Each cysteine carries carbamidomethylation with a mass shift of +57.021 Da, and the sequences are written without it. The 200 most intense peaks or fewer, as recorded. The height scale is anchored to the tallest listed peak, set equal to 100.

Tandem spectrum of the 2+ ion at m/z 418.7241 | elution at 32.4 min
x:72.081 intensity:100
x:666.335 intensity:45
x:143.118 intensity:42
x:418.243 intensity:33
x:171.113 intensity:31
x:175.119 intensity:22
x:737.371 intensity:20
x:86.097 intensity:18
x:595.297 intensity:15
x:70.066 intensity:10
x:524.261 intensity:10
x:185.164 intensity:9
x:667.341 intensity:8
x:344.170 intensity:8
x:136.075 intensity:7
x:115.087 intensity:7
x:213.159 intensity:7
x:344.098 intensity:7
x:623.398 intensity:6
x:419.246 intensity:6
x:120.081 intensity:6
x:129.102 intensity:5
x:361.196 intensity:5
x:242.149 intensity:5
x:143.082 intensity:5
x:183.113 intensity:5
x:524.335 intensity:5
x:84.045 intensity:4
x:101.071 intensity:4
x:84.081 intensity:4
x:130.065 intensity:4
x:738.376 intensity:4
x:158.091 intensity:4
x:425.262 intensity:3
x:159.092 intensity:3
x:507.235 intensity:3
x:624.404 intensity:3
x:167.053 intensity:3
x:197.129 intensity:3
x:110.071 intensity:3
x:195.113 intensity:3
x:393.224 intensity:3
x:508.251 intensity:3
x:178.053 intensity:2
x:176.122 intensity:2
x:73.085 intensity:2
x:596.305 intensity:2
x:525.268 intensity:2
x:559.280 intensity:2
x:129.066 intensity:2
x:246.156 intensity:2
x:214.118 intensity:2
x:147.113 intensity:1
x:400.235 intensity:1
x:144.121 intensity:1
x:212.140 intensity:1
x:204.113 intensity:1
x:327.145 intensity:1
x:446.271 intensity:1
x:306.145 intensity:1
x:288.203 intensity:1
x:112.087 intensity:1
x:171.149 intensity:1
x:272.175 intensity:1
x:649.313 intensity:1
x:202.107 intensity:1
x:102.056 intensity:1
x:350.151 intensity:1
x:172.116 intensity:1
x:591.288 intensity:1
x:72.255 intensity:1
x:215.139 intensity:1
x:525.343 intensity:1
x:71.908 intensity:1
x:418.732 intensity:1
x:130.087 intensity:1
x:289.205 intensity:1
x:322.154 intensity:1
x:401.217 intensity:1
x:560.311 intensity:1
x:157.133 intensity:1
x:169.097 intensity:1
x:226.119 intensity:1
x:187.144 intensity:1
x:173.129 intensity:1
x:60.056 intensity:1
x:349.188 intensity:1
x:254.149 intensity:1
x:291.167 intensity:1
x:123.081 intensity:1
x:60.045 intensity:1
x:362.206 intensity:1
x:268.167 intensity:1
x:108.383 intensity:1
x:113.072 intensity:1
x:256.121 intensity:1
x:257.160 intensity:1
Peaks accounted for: 175.12 = y1 +R | 361.20 = y2 +W | 524.26 = y3 +Y | 595.30 = y4 +A | 666.34 = y5 +A | 737.37 = y6 +A | 171.11 = b2 +VA | 242.15 = b3 +A | 158.09 = y1-NH3 | 344.17 = y2-NH3 | 507.24 = y3-NH3 | 649.31 = y5-NH3 | 143.12 = a2 | 115.09 = internal-AA-CO | 143.08 = internal-AA | 214.12 = internal-AAA | 306.15 = internal-AAY | 322.15 = internal-YW-CO | 350.15 = internal-YW | 72.08 = immonium V | 112.09 = immonium R-NH3 | 136.08 = immonium Y | 159.09 = immonium W | 73.09 = immonium V 13C | 144.12 = a2 13C | 172.12 = b2 13C | 176.12 = y1 13C | 525.27 = y3 13C | 596.31 = y4 13C | 667.34 = y5 13C | 738.38 = y6 13C
Peptide: VAAAYWR (0.99)
PTMs: none
Calculated mass: 835.4341 Da
Error: -0.5 ppm
Explained intensity: 65%
Bonds covered: 6 of 6
Protein match: Threonine--tRNA ligase (thrS, A0A9R0UAJ9)
Organism: Amycolatopsis mediterranei
Residues whose order the peaks leave open: none

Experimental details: The biological source of the sample is Amycolatopsis mediterranei S699. Recorded for this sample: material: cells. The proteins underwent trypsin digestion. MS instrument: Q Exactive.